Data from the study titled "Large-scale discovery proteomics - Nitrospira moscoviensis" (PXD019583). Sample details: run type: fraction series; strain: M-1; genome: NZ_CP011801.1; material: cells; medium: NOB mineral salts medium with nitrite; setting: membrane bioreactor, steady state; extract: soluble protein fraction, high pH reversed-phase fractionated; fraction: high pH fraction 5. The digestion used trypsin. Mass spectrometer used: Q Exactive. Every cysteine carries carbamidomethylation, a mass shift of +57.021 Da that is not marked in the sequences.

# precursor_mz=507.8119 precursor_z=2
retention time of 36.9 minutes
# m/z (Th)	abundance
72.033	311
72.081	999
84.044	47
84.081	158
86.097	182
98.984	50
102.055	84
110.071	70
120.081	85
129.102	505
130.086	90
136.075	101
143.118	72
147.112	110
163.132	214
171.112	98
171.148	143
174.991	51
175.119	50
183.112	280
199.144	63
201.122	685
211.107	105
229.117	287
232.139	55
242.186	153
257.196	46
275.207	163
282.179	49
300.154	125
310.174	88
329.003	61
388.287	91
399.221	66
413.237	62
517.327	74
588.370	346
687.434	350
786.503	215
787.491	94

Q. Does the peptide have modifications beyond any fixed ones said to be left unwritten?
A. No, there is none to report.

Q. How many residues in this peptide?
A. The peptide has 9 residues.

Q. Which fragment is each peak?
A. y1 +K = 147.112, y2 +K = 275.207, y3 +L = 388.287, y4 +E = 517.327, y5 +A = 588.370, y6 +V = 687.434, y7 +V = 786.503, b2 +EV = 229.117, y1-H2O = 129.102, y1-NH3 = 130.086, y2-H2O = 257.196, b2-H2O = 211.107, b3-H2O = 310.174, a1 = 102.055, a2 = 201.122, int VA-CO = 143.118, int VA = 171.112, int VV-CO = 171.148, int VV = 199.144, int LK = 242.186, int VAE = 300.154, int VVAE = 399.221, int VAEL = 413.237, Imm-V = 72.081, Imm-E-H2O = 84.044, Imm-K-NH3 = 84.081, Imm-L/I = 86.097

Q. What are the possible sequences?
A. EVVVAELKK [0.99]

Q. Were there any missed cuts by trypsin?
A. Cleavage was missed after K8, for a total of 1.

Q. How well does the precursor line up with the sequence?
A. A theoretical m/z of 507.8133 puts the error at -2.8 ppm.